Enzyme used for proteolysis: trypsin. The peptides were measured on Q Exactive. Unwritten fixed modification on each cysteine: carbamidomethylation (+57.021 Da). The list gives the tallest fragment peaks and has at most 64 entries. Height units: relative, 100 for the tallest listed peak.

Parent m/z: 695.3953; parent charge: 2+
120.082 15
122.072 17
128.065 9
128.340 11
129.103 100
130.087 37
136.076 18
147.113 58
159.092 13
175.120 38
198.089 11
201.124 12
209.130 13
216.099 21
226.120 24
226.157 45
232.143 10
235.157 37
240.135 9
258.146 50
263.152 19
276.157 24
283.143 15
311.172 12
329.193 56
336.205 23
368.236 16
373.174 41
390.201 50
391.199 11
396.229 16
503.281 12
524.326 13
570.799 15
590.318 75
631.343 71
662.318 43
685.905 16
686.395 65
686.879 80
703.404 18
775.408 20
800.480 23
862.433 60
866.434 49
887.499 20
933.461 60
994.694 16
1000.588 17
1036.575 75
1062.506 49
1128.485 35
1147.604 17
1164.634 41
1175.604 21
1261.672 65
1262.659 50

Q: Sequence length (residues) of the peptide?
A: 12 residues.

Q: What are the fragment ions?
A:
147.113	y1 +K
276.157	y2 +E
390.201	y3 +N
503.281	y4 +L
590.318	y5 +S
703.404	y6 +I
1036.575	y9 +GLY
1164.634	y10 +Q
1261.672	y11 +P
631.343	y11²⁺
226.157	b2 +KP
524.326	b5 +QGL
800.480	b7 +YI
887.499	b8 +S
1000.588	b9 +L
129.103	y1-H2O
130.087	y1-NH3
258.146	y2-H2O
373.174	y3-NH3
1147.604	y10-NH3
209.130	b2-NH3
336.205	b3-H2O
686.395	precursor-H2O²⁺
686.879	precursor-NH3²⁺
201.124	int(IS)
226.120	int(PQ)
283.143	int(PQG)
396.229	int(PQGL)
136.076	imm Y

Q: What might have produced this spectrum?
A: KPQGLYISLNEK [99%]

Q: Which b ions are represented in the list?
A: b2, b5, b7, b8 and b9.

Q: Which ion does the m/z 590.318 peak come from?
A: What appears at m/z 590.318 is y5, namely the last 5 residues (SLNEK), charge 1+.

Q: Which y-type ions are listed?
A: y1, y2, y3, y4, y5, y6, y9, y10 and y11.

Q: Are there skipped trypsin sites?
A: No, none.